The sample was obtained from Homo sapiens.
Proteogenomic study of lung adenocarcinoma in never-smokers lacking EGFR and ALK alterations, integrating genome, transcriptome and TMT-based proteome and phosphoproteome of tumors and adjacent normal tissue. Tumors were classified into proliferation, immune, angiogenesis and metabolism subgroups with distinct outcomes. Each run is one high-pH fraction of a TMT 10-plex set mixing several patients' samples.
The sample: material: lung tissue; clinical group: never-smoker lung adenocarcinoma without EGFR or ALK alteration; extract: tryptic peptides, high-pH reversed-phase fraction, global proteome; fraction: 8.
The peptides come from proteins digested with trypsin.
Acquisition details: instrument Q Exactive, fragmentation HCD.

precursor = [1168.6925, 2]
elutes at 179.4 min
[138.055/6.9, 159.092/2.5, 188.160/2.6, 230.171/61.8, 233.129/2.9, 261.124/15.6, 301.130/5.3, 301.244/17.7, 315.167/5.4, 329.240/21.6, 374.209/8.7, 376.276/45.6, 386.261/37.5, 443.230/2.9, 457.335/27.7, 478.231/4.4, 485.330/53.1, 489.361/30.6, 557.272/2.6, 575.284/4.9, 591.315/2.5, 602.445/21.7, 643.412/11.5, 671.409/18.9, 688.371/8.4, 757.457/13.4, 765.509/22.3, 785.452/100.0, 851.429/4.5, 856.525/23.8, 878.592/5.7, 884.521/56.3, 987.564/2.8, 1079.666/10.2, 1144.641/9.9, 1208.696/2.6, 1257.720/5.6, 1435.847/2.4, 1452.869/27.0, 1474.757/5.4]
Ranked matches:
#1 (+229.16)-VGVWNVPYISNIYLIK(+229.16) (confidence 99%)
Modified residues: a TMT 6/10/11-plex tag on the N-terminus and a TMT 6/10/11-plex tag on K16; Formula: C108[13C]8H180N22[15N]2O26; Calculated monoisotopic mass: 2335.3710 Da; Share of listed intensity explained: 95%; Cleavages seen: 13 of 15; Species: Homo sapiens
Matched peaks:
[138.055/6.9 unknown, 159.092/2.5 Imm-W, 188.160/2.6 unknown, 230.171/61.8 cleaved tag, 233.129/2.9 int(PY-CO), 261.124/15.6 int(PY), 301.130/5.3 int(WN), 301.244/17.7 a1, 315.167/5.4 int(ISN), 329.240/21.6 b1, 374.209/8.7 int(PYI), 376.276/45.6 y1, 386.261/37.5 b2, 443.230/2.9 unknown, 457.335/27.7 a3, 478.231/4.4 int(YISN), 485.330/53.1 b3, 489.361/30.6 y2, 557.272/2.6 unknown, 575.284/4.9 int(PYISN), 591.315/2.5 unknown, 602.445/21.7 y3, 643.412/11.5 a4, 671.409/18.9 b4, 688.371/8.4 int(PYISNI), 757.457/13.4 a5, 765.509/22.3 y4, 785.452/100.0 b5, 851.429/4.5 unknown, 856.525/23.8 a6, 878.592/5.7 y5, 884.521/56.3 b6, 987.564/2.8 unknown, 1079.666/10.2 y7, 1144.641/9.9 b8, 1208.696/2.6 unknown, 1257.720/5.6 b9, 1435.847/2.4 y10-NH3, 1452.869/27.0 y10, 1474.757/5.4 unknown]